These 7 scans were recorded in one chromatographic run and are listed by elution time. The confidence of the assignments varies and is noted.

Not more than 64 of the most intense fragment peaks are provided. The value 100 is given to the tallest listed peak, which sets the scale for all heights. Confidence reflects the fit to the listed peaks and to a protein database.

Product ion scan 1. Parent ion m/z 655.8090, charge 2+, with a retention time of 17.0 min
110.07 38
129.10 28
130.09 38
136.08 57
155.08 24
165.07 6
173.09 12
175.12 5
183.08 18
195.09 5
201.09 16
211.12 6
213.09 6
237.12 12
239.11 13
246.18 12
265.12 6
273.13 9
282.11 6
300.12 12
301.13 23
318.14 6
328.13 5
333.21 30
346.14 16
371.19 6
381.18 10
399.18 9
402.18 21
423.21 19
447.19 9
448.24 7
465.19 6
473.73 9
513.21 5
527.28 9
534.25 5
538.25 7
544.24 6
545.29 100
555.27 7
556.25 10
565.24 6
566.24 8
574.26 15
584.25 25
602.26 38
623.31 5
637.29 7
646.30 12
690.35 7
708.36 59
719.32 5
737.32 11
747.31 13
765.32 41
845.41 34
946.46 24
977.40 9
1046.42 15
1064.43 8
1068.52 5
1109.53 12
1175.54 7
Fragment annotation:
845.41	y7
946.46	y8
423.21	y7++
346.14	b3-H2O
646.30	parent-H2O++
447.19	b4-H2O
473.73	y8++
465.19	b4
175.12	y1
Proposed peptides:
* ESFTNGEWLAR isolated at M+1 | 30%
* other | 70%

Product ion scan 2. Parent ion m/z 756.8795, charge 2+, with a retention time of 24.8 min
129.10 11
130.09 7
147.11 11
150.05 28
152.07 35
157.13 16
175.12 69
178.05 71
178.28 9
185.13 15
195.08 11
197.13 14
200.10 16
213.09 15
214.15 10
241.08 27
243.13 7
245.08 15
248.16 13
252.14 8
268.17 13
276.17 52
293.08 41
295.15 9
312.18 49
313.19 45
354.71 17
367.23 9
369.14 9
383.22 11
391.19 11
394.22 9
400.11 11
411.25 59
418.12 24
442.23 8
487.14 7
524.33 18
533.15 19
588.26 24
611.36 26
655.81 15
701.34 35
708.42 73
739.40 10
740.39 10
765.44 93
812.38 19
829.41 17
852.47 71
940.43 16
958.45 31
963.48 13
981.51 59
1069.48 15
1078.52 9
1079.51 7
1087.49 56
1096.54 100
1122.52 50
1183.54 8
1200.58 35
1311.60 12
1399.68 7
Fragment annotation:
1087.49	y9
313.19	b3
701.34	y6
1200.58	y10
958.45	y8
588.26	y5
812.38	y7-NH3
829.41	y7
157.13	a2
940.43	y8-H2O
1069.48	y9-H2O
185.13	b2
655.81	y11-H2O++
248.16	y2
1311.60	y11-NH3
129.10	y1-H2O
147.11	y1
1183.54	y10-NH3
442.23	int(AQLE)
1399.68	y12
130.09	y1-NH3
Proposed peptides:
* IAQLEEQLD[Dehydrated]NETK | 60%
* IAQLEEQLDNE[Dehydrated]TK | 25%
Same sequence; the site is what is uncertain.

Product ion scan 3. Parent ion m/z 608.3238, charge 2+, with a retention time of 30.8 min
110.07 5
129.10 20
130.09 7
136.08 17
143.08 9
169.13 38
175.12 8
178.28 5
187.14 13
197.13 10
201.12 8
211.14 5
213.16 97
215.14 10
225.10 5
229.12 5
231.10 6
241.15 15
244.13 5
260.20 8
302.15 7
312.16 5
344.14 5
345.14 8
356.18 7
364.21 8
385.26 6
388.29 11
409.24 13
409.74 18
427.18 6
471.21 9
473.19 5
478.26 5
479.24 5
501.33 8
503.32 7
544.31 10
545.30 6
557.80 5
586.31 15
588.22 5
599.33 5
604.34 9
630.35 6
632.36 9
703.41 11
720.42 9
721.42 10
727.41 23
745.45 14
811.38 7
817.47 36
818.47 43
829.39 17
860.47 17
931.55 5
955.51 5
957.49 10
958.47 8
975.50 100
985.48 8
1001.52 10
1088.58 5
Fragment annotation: -
Proposed peptides: unassigned

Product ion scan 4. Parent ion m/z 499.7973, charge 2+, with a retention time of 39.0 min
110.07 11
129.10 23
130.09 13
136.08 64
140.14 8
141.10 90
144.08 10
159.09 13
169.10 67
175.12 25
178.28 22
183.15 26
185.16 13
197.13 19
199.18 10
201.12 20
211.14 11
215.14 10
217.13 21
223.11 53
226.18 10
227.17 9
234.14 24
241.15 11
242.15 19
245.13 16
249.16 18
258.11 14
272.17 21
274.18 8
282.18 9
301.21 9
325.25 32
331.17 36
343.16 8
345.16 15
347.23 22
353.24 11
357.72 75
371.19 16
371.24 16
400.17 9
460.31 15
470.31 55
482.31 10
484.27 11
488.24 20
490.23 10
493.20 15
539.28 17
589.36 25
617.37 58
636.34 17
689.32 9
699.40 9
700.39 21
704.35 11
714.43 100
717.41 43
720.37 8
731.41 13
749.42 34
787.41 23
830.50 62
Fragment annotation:
141.10	a2
169.10	b2
830.50	y7
717.41	y6
589.36	y5
234.14	y2
129.10	y1-H2O
347.23	y3
700.39	y6-NH3
539.28	b5
371.19	int(LQE)
460.31	y4
130.09	y1-NH3
484.27	int(LQEL)
282.18	b3
699.40	y6-H2O
Proposed peptides:
* [Delta:H(2)C(2)]-AALQELLSK | 85%
* other | 15%

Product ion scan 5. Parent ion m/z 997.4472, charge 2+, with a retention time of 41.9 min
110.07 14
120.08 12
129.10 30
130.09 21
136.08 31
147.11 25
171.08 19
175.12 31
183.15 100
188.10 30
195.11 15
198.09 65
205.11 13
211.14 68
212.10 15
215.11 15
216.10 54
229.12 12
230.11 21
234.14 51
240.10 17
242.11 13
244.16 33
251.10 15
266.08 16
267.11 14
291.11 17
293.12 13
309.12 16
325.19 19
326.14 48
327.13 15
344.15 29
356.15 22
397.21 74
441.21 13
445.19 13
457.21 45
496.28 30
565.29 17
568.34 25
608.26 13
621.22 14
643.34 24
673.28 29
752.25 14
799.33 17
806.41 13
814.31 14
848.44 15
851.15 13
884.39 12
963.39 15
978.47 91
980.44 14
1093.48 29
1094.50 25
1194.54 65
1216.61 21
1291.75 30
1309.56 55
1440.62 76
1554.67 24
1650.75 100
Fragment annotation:
183.15	int(PI-CO)
1650.75	y14
978.47	y8
1440.62	y12
397.21	y3
211.14	int(PI)
1194.54	y10
198.09	b2-H2O
1309.56	y11
216.10	b2
234.14	y2
326.14	b3-H2O
457.21	int(PIMD)
136.08	Y immonium
129.10	y1-H2O
496.28	y4
188.10	a2
344.15	b3
673.28	int(PIMDTD)
1093.48	y9
147.11	y1
643.34	y5
130.09	y1-NH3
230.11	int(TQ)
327.13	b3-NH3
212.10	int(TQ-H2O)
251.10	int(YS)
441.21	b4
806.41	y6
120.08	F immonium
884.39	b8-NH3
Proposed peptides:
* NTQPIMDTDGS[Formyl]YFVYSK | 90%

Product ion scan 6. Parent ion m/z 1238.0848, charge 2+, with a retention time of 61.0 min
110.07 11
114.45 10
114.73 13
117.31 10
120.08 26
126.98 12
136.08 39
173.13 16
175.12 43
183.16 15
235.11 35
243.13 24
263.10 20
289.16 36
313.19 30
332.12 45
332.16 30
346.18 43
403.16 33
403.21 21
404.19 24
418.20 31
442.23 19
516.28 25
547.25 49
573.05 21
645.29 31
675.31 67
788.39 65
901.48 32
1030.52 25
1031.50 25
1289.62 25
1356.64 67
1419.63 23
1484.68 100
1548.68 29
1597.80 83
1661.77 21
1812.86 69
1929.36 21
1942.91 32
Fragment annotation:
1484.68	y12
1597.80	y13
1812.86	y15
1356.64	y11
675.31	y5
788.39	y6
547.25	y4
332.12	b3-H2O
175.12	y1
289.16	y2
235.11	a2
403.16	b4-H2O
901.48	y7
418.20	y3
645.29	b6-H2O
120.08	F immonium
1030.52	y8
243.13	int(LE)
263.10	b2
Proposed peptides:
* DFSALESQLQD[Dehydrated]TQELLQEENR | 55%
* DFSALESQLQDT[Dehydrated]QELLQEENR | 35%
* other | 10%
Same sequence; the site is what is uncertain.

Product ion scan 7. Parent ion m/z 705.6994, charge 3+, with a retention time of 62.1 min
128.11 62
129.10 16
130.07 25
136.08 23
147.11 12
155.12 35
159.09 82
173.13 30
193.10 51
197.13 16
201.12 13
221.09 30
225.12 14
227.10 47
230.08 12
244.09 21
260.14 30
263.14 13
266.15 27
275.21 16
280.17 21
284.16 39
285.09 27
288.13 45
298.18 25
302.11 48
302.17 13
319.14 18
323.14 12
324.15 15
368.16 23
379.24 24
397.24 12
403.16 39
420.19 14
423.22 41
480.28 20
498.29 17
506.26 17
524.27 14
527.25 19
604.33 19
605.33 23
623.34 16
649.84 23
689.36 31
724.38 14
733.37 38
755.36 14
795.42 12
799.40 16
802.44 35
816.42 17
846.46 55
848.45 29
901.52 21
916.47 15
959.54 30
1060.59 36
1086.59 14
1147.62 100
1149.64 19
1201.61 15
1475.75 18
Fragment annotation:
1147.62	y10
128.11	a1
846.46	y7
284.16	b2
733.37	y6
1060.59	y9
959.54	y8
266.15	b2-H2O
480.28	y8++
604.33	y5
527.25	b4
1475.75	y13
275.21	y2
129.10	y1-H2O
916.47	y16++
755.36	b6
302.17	int(STL)
147.11	y1
Proposed peptides:
* [Acetyl]-LQNELDNVSTLLEEAEKK | 85%
* other | 15%

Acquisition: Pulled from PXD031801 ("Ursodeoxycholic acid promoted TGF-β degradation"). The sample was taken from Mus musculus. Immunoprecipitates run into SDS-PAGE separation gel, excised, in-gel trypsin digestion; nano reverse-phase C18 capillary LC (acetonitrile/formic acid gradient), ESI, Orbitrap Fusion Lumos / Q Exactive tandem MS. The protease used was trypsin. Instrument: Orbitrap Fusion Lumos; fragmentation: HCD.